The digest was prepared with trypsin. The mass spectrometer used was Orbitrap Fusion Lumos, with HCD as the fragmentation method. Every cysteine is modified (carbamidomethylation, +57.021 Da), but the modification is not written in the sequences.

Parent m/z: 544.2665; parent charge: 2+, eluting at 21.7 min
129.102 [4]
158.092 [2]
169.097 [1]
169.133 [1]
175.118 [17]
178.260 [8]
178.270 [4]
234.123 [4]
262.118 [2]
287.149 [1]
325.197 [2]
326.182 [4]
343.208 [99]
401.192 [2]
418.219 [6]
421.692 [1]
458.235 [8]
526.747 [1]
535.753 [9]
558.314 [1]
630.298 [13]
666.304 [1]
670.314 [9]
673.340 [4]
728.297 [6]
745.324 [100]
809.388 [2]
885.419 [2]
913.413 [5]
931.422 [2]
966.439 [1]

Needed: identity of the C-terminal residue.
R, that is, arginine.

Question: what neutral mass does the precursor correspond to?
Take the m/z, subtract 1.00728, multiply what remains by 2, and you get 1086.518 Da.

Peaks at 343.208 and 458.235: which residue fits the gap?
The gap is 115.027, which matches aspartate (D), residue mass 115.027.

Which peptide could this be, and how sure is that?
NFRPDDPAR
Estimated confidence: confident
Could also be: -

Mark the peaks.
175.118 (y1), 343.208 (y3), 458.235 (y4), 670.314 (y6), 262.118 (b2), 418.219 (b3), 630.298 (b5), 745.324 (b6), 421.692 (b7(2+)), 913.413 (b8), 158.092 (y1-NH3), 325.197 (y3-H2O), 326.182 (y3-NH3), 809.388 (y7-NH3), 401.192 (b3-NH3), 728.297 (b6-NH3), 234.123 (a2), 885.419 (a8), 535.753 (precursor-NH3(2+)), 169.097 (internal PA)

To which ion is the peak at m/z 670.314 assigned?
m/z: 670.314 | Ion: y6 | Description: the last 6 residues (PDDPAR), charge 1+